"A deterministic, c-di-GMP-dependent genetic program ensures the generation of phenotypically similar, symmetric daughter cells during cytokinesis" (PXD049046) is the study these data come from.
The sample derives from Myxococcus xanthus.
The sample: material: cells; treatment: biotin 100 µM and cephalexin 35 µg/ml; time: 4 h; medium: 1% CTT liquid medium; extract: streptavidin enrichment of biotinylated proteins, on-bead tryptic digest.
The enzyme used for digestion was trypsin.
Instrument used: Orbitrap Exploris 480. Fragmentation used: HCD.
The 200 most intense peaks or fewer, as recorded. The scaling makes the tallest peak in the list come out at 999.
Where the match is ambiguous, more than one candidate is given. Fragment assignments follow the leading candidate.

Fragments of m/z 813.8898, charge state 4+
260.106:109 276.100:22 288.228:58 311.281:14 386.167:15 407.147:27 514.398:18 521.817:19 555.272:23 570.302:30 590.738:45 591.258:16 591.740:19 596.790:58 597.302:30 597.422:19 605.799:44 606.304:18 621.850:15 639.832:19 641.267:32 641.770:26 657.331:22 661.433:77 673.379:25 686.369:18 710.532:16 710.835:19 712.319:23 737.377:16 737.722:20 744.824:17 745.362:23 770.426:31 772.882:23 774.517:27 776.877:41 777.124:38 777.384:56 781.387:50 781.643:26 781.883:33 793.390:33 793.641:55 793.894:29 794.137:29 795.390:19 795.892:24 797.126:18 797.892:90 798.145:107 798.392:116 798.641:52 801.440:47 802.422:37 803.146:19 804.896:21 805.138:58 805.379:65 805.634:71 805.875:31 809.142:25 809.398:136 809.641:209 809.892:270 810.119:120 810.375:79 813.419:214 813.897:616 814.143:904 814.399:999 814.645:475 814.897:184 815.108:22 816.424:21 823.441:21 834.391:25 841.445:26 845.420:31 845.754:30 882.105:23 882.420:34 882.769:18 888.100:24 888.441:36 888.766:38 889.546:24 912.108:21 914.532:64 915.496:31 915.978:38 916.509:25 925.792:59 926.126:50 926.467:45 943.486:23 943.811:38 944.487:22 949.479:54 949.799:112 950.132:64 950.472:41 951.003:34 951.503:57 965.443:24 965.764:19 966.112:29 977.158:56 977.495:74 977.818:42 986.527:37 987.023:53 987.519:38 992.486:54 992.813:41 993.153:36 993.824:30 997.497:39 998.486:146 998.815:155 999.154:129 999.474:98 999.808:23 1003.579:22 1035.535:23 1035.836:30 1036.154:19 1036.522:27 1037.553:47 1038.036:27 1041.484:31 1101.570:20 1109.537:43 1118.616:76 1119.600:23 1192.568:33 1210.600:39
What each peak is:
| m/z | ion |
|---|---|
| 673.379 | y_6 |
| 801.440 | y_7 |
| 914.532 | y_8 |
| 521.817 | y_9^2+ |
| 621.850 | y_11^2+ |
| 686.369 | y_12^2+ |
| 915.496 | y_16^2+ |
| 951.003 | y_17^2+ |
| 986.527 | y_18^2+ |
| 737.377 | y_20^3+ |
| 888.100 | y_24^3+ |
| 925.792 | y_25^3+ |
| 949.479 | y_26^3+ |
| 998.486 | y_27^3+ |
| 260.106 | b_2 |
| 407.147 | b_3 |
| 591.258 | b_5 |
| 590.738 | b_10^2+ |
| 641.267 | b_11^2+ |
| 965.443 | b_26^3+ |
| 1036.154 | b_28^3+ |
| 797.892 | p-CH4SO^4+ |
| 809.398 | p-H2O^4+ |
| 809.641 | p-NH3^4+ |
| 641.770 | b_11^2+ M+1 |
| 798.145 | p-CH4SO^4+ M+1 |
| 798.392 | p-CH4SO^4+ M+2 |
| 798.641 | p-CH4SO^4+ M+3 |
| 809.892 | p-NH3^4+ M+1 |
| 888.441 | y_24^3+ M+1 |
| 926.126 | y_25^3+ M+1 |
| 926.467 | y_25^3+ M+2 |
| 951.503 | y_17^2+ M+1 |
| 987.023 | y_18^2+ M+1 |
| 987.519 | y_18^2+ M+2 |
| 998.815 | y_27^3+ M+1 |
| 999.154 | y_27^3+ M+2 |
Top candidate: MQM(+15.99)ALESVDHTAASIEEEAEKIQANELVK with a sodium ion in place of a proton (+21.982 Da); the site is not settled
Reliability: 85%